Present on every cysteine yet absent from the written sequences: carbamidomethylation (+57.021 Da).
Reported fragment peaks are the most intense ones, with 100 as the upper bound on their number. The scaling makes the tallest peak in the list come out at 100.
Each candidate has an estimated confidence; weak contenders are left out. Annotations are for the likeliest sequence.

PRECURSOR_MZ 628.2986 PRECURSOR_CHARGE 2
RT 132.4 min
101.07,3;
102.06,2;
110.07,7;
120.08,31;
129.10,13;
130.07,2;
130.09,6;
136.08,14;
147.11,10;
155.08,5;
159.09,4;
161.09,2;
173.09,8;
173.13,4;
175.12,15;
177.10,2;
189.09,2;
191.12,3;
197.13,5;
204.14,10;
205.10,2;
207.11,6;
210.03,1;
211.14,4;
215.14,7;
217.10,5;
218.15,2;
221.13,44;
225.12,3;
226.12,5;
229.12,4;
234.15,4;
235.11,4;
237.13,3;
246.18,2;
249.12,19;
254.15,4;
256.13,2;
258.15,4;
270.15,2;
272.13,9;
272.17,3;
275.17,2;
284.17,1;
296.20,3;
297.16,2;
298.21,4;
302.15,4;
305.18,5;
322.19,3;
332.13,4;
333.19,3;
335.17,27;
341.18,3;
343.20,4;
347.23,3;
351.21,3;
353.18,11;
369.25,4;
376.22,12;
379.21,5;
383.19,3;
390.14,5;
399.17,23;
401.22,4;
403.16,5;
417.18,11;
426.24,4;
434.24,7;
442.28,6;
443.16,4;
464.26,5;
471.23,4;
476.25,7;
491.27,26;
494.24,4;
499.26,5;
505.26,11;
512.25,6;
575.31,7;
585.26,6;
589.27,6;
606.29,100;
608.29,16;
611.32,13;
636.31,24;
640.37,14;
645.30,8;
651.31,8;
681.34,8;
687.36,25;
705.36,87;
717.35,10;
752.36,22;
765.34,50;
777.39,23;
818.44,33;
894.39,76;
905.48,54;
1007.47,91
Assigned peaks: 147.11 -> y1 | 234.15 -> y2 | 305.18 -> y3 | 376.22 -> y4 | 505.26 -> y5 | 636.31 -> y6 | 765.34 -> y7 | 894.39 -> y8 | 1007.47 -> y9 | 249.12 -> b2 | 129.10 -> y1-H2O | 130.09 -> y1-NH3 | 221.13 -> a2 | 272.13 -> int(EAA) | 332.13 -> int(MEA) | 403.16 -> int(MEAA) | 102.06 -> imm(E) | 120.08 -> imm(F)
Top candidate: TFLEEMEAASK (99%)
Elemental formula: C54H86N12O20S; Bonds covered: 9 of 10; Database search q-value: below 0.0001; Measured neutral mass: 1254.583 Da; Order not fixed by the main ion series: T1-F2

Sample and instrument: Species listed for the study: Homo sapiens and Toxoplasma gondii RH. Sample details: strain: RH AP2XII-1 mAID / AP2XI-2 mAID; material: infected human foreskin fibroblast cells; genotype: AP2XII-1 and AP2XI-2 conditional double knockdown (auxin-inducible degron); treatment: indole-3-acetic acid (AP2 depletion); time: 48 h; medium: DMEM with 10% fetal bovine serum. Enzyme used for proteolysis: trypsin. These spectra were measured on Q Exactive HF.